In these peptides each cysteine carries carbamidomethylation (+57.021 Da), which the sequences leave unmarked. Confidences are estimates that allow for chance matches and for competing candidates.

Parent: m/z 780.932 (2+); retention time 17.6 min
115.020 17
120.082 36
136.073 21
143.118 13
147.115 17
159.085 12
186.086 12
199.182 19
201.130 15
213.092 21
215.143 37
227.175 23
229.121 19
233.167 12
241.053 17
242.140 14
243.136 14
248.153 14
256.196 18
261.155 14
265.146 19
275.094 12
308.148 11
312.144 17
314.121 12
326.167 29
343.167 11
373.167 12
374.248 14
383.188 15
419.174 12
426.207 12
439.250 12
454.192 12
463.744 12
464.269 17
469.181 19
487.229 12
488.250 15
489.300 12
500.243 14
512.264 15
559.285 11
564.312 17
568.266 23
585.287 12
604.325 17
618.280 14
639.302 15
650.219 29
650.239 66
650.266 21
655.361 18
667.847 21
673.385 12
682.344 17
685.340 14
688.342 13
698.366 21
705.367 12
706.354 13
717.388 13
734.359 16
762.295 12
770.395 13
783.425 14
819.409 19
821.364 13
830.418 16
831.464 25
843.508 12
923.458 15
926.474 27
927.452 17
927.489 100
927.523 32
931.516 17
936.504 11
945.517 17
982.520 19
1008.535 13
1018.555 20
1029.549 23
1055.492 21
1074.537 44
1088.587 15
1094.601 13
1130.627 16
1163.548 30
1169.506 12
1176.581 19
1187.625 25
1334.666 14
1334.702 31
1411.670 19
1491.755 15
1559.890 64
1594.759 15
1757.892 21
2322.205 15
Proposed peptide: IIFLENNLDQLTK (prob. 0.99)
Mods: none
Elemental formula: C71H117N17O22
Calculated monoisotopic mass: 1559.8559 Da
Share of listed intensity explained: 21%
Order not fixed by the main ion series: N7-L8, Q10-T12
Peak identities:
147.115,y1
489.300,y4
604.325,y5
831.464,y7
945.517,y8
1074.537,y9
1187.625,y10
1334.702,y11
667.847,y11++
227.175,b2
374.248,b3
927.489,y8-H2O
199.182,a2
120.082,imm. F

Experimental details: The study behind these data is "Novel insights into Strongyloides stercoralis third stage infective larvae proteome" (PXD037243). Taxon: Strongyloides stercoralis. Experimental condition: material: infective third-stage larvae (iL3); time: 3 days agar plate culture; extract: RapiGest SF in TEAB lysate, tryptic digest. Proteolysis: trypsin. Mass spectrometer: TripleTOF 5600.